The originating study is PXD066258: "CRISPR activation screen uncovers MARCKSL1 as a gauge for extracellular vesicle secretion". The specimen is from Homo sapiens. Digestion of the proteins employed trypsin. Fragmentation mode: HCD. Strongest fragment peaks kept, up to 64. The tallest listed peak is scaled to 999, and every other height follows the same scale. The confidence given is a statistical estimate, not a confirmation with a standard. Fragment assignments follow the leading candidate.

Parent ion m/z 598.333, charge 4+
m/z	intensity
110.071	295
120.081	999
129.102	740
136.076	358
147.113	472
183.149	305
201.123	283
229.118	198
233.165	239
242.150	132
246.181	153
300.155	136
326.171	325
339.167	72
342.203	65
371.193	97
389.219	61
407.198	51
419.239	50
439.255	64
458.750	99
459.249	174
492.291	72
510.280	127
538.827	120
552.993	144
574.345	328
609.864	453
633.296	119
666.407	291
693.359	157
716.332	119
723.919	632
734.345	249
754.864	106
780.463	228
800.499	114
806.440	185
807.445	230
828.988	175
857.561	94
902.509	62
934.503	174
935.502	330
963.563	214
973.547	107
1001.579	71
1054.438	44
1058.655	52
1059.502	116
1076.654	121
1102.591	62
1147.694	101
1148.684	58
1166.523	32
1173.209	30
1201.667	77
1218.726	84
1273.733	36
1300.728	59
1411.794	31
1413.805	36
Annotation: 147.113: y1 +K, 246.181: y2 +V, 800.499: y7, 963.563: y8 +Y, 1076.654: y9 +L, 538.827: y9^2, 1147.694: y10 +A, 574.345: y10^2, 1218.726: y11 +A, 609.864: y11^2, 666.407: y12^2 +L, 723.919: y13^2 +D, 780.463: y14^2 +L, 828.988: y15^2 +P, 552.993: y15^3, 633.296: b5, 734.345: b6 +T, 1059.502: b9 +PLD, 129.102: y1-H2O, 716.332: b6-H2O, 407.198: b7-H2O^2, 201.123: internal LD-CO, 229.118: internal LD, 300.155: internal DLA, 326.171: internal PLD, 342.203: internal LDL, 371.193: internal DLAA, 439.255: internal PLDL, 120.081: Imm-F, 136.076: Imm-Y
Match: NNKFETPLDLAALYGRLEVVK (99%)
Modifications: none; Calculated monoisotopic mass: 2389.3005 Da; Matched intensity: 67%; Bond coverage: 12 of 20; From protein: Ankyrin repeat and SAM domain-containing protein 1A (ANKS1A, Q92625); Taxon: Homo sapiens; Precursor neutral mass: 2389.303 Da